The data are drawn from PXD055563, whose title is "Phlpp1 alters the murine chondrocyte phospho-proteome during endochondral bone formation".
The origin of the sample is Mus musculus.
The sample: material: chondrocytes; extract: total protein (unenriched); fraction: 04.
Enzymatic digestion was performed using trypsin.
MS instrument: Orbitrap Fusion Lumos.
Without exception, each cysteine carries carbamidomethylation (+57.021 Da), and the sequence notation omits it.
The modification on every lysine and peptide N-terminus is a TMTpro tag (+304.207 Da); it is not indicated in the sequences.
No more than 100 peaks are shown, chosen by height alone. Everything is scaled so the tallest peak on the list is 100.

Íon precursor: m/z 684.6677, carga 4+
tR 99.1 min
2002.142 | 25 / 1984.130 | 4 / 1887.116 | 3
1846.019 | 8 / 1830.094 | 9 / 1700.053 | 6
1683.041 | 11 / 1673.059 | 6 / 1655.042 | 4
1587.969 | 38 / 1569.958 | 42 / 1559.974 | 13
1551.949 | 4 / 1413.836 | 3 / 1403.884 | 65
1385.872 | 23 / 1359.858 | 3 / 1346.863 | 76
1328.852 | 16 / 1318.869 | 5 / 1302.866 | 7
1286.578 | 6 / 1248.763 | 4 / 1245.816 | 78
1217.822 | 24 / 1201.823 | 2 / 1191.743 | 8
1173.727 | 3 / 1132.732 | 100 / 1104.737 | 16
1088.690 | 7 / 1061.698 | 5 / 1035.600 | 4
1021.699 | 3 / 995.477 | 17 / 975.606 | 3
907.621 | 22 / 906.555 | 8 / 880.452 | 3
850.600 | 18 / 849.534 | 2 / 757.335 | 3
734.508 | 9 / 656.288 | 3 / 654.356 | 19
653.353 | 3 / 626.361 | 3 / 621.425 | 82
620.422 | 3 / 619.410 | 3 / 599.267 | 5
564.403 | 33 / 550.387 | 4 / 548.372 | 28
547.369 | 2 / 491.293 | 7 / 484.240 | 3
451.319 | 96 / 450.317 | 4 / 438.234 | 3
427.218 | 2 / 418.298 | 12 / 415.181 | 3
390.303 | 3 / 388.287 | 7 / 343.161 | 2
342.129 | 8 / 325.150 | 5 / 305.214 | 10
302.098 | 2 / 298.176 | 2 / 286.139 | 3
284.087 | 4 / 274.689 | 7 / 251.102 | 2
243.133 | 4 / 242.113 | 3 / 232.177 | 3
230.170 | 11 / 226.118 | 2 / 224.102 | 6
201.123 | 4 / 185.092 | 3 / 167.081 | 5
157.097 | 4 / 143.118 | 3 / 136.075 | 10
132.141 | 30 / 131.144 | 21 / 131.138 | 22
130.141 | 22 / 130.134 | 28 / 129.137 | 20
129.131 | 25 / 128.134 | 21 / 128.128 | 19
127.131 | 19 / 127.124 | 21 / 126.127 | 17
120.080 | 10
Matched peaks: y1 = 451.319, y2 = 564.403, y3 = 621.425, y4 = 734.508, y5 = 849.534, y6 = 906.555, y7 = 1035.600, b1 = 418.298, b2 = 850.600, b3 = 907.621, b5 = 1132.732, b6 = 1245.816, b7 = 1346.863, b8 = 1403.884, b10 = 1587.969, b12 = 1830.094, b13 = 1887.116, b14 = 2002.142, b7-H2O = 1328.852, b8-H2O = 1385.872, b10-H2O = 1569.958, b11-H2O = 1683.041, b14-H2O = 1984.130, a1 = 390.303, a5 = 1104.737, a6 = 1217.822, a7 = 1318.869, a10 = 1559.974, internal-PS-CO = 157.097, internal-PS-H2O = 167.081, internal-PS = 185.092, internal-SL = 201.123, internal-GPS-H2O = 224.102, internal-PQ = 226.118, internal-GPS = 242.113, internal-LE = 243.133, internal-EGD-H2O = 284.087, internal-GDL = 286.139, internal-PSL = 298.176, internal-EGD = 302.098, internal-TGPS = 343.161, internal-LEGD = 415.181, internal-PSLE = 427.218, internal-PSLEG = 484.240, internal-PSLEGD = 599.267, intact tag = 305.214, reporter = 126.127, reporter = 127.124, reporter = 127.131, reporter = 128.128, reporter = 128.134, reporter = 129.131, reporter = 129.137, reporter = 130.134, reporter = 130.141, reporter = 131.138, reporter = 131.144, reporter = 132.141
ID: LKGPQITGPSLEGDLGLK
Estimated confidence: near certain, 99%
Chemical formula: C105[13C]21H214N24[15N]6O35 | Explained intensity: 82% | Bond coverage: 15 of 17 | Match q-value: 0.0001 | Protein: AHNAK nucleoprotein (Ahnak, E9Q616) | Residues: 376-393 | Species: Mus musculus | Order not shown by the fragments: P4-Q5, P9-S10